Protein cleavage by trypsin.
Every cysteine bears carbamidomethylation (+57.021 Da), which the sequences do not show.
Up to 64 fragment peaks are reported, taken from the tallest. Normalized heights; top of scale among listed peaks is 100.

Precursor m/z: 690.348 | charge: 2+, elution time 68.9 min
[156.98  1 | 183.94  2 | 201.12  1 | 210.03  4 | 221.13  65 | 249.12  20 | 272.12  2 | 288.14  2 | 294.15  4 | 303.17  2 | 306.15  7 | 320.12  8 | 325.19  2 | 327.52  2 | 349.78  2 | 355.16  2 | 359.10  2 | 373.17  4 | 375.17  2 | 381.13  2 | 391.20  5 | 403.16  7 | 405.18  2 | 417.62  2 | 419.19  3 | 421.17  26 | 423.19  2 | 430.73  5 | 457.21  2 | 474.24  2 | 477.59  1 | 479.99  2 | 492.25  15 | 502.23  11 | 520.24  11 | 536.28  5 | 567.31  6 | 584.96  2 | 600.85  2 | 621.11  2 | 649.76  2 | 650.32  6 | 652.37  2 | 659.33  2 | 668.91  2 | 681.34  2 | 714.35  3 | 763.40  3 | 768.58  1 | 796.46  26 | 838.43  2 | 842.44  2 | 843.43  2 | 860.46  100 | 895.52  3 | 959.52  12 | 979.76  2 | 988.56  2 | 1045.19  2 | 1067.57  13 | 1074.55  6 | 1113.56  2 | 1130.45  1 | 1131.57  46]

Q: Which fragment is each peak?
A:
y2+ +M[+15.9949]K 294.15
y3+ +E 423.19
y4+ +L 536.28
y5+ +N 650.32
y6+ +L 763.40
y7+ +P 860.46
y7++ 430.73
y8+ +V 959.52
y9+ +D 1074.55
y10+ +G 1131.57
b2+ +TF 249.12
b3+ +G 306.15
b4+ +D 421.17
b5+ +V 520.24
y3-H2O+ 405.18
y7-CH4SO+ 796.46
y7-H2O+ 842.44
y7-NH3+ 843.43
y8-CH4SO+ 895.52
y10-CH4SO+ 1067.57
y10-H2O+ 1113.56
b3-H2O+ 288.14
b4-H2O+ 403.16
b5-H2O+ 502.23
a2+ 221.13
a5+ 492.25
p-H2O++ 681.34
internal-GDV 272.12
internal-FGD 320.12
internal-PLN 325.19
internal-FGDV 419.19
internal-PLNLE 567.31
internal-PLNLEM[+15.9949] 714.35

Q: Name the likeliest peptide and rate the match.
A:
- TFGDVPLNLEM[+15.9949]K (0.99)

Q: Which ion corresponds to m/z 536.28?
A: m/z 536.28 corresponds to y4+, i.e. the last 4 residues (LEMK), charge 1+.

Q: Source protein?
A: Myo-inositol-1-phosphate synthase family protein (cbdbA943, A0A916NZD4), residues 282 to 293.

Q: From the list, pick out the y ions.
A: y2, y3, y4, y5, y6, y7, y8, y9 and y10.

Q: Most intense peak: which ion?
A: m/z 860.46, ion y7+, the last 7 residues (PLNLEMK), charge 1+.